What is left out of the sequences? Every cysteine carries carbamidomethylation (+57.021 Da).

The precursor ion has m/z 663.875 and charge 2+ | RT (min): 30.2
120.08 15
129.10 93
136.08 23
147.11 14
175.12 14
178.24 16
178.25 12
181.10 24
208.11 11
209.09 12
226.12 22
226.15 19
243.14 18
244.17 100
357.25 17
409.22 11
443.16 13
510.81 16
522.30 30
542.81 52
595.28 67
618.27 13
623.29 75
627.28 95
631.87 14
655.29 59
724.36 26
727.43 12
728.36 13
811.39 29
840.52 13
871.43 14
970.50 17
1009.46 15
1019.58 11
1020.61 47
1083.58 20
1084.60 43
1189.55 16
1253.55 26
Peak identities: 147.11 y(1) +K, 244.17 y(2) +P, 357.25 y(3) +L, 727.43 y(6) +E(me)QV, 840.52 y(7) +I, 1084.60 y(9) +PM(ox), 542.81 y(9)²⁺, 243.14 b(2) +KN, 871.43 b(7), 970.50 b(8) +V, 1083.58 b(9) +L, 129.10 y(1)-H2O, 226.15 y(2)-H2O, 1020.61 y(9)-CH4SO, 510.81 y(9)-CH4SO²⁺, 226.12 b(2)-NH3, 1019.58 b(9)-CH4SO, 631.87 precursor-CH4SO²⁺, 728.36 internal PM(ox)IE(me)QV
Candidate sequences:
1. KNPM(ox)IE(me)QVLPK (prob. 80%)
2. KNP(ox)MIE(me)QVLPK (prob. 5%)
The fragments leave the site open.
Neutral mass: 1325.735 Da

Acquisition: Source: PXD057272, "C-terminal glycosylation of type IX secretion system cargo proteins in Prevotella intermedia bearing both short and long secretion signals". Organism of origin: Prevotella intermedia ATCC 25611 = DSM 20706. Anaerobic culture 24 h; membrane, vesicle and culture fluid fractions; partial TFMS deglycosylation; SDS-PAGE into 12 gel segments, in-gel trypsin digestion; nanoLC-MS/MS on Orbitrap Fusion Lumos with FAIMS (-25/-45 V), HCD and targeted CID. The sample: strain: ATCC 25611; medium: brain-heart infusion and tryptic soy broth with hemin, vitamin K and cysteine; time: 24 h growth. Peptides were produced with trypsin as the protease. Instrument: Orbitrap Fusion Lumos, HCD.